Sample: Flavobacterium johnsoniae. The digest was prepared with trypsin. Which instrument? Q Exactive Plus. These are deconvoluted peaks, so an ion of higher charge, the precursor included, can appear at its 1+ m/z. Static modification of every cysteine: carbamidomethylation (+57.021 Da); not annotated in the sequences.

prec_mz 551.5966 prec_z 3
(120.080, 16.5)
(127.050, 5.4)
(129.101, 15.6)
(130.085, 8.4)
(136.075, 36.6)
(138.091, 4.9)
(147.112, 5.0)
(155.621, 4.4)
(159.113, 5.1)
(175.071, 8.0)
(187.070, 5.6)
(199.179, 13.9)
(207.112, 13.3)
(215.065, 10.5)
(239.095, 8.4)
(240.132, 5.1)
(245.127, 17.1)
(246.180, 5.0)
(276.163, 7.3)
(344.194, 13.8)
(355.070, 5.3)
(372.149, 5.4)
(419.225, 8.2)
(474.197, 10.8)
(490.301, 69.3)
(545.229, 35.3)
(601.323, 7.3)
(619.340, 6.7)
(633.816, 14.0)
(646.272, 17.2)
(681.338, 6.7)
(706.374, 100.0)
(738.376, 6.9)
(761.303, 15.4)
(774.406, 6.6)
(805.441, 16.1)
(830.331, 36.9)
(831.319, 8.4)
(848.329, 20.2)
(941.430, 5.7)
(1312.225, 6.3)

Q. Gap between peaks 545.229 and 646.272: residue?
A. They sit 101.043 apart, and that matches threonine (T) (residue mass 101.048).

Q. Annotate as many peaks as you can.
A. 147.112 [y1 +K] | 246.180 [y2 +V] | 490.301 [y4 +PF] | 619.340 [y5 +E] | 706.374 [y6 +S] | 805.441 [y7 +V] | 633.816 [y12 2+] | 474.197 [b4] | 545.229 [b5 +A] | 646.272 [b6 +T] | 761.303 [b7 +N(+0.98)] | 848.329 [b8 +S] | 129.101 [y1-H2O] | 130.085 [y1-NH3] | 372.149 [b7-H2O 2+] | 830.331 [b8-H2O] | 245.127 [internal PF] | 344.194 [internal PFV] | 120.080 [immonium F]

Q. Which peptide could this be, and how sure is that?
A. DRDSATN(+0.98)SVSEPFVK
Confidence in the match: 99%

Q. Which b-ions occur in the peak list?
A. b4, b5, b6, b7 and b8.

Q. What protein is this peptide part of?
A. Uncharacterized protein (SAMN05444388_10424, A0A1M5M2F8), residues 125 to 139.